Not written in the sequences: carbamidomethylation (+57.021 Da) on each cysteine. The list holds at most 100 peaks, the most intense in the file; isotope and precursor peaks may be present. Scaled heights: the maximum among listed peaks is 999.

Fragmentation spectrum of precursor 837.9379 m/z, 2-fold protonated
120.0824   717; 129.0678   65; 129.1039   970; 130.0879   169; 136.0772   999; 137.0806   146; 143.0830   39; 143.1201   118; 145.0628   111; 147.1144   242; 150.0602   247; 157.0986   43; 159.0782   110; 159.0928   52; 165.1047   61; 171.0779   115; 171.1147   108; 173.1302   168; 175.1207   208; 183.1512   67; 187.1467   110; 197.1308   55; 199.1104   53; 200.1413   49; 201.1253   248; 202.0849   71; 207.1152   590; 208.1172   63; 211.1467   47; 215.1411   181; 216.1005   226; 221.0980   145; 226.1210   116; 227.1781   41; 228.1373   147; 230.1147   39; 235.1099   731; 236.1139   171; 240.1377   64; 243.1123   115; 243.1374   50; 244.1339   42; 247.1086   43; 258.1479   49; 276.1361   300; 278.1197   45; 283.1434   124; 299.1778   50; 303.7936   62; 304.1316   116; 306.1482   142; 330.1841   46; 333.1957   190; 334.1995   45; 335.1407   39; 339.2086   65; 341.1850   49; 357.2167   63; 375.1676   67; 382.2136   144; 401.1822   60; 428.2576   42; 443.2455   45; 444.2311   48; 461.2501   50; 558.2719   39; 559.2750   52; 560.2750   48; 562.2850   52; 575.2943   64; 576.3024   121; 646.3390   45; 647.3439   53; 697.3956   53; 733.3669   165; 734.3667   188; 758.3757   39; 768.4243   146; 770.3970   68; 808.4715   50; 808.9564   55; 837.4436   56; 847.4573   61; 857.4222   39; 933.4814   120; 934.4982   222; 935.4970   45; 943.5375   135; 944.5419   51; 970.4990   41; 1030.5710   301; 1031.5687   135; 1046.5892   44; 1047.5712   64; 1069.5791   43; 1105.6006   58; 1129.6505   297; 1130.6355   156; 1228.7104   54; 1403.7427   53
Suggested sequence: no confident match

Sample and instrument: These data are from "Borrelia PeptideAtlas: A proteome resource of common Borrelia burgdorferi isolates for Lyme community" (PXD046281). The material is from Borreliella burgdorferi. Experimental condition: strain: B31; time: stationary phase; method: Q Exactive.